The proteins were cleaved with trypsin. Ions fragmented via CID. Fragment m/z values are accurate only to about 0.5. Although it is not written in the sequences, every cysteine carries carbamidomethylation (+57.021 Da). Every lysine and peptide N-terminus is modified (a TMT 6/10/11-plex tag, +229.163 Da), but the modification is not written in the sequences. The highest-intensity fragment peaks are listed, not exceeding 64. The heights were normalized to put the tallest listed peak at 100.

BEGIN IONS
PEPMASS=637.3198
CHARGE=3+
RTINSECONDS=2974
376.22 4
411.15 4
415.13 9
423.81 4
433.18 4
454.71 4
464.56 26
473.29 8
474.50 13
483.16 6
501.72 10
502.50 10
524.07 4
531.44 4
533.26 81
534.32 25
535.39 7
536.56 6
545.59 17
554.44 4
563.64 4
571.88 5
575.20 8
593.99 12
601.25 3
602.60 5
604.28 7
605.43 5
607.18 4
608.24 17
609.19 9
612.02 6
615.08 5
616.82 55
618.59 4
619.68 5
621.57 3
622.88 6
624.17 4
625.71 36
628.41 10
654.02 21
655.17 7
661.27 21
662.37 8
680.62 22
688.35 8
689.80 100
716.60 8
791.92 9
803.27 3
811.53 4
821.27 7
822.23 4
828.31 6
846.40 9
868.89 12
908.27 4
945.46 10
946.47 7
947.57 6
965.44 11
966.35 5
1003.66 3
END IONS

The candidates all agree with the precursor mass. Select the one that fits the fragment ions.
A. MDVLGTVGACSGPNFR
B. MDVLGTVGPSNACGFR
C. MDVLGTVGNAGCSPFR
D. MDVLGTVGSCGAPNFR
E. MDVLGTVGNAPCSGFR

Result: D, MDVLGTVGSCGAPNFR. b and y ion matches: 10 for A, 10 for B, 9 for C, 14 for D and 9 for E.

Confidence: firm
Marked peaks: 689.80 b12^2, 533.26 y4, 625.71 b10^2, 534.32 y4 13C, 661.27 y6, 654.02 b11^2, 545.59 b9^2, 868.89 b15^2, 965.44 y9, 501.72 b8^2, 945.46 b7, 846.40 b6, 575.20 b3, 688.35 b4, 662.37 y6 13C, 604.28 y5, 946.47 b7 13C, 821.27 y7, 483.16 y9^2, 966.35 y9 13C, 908.27 y8, 822.23 y7 13C, 454.71 y8^2, 803.27 y7-H2O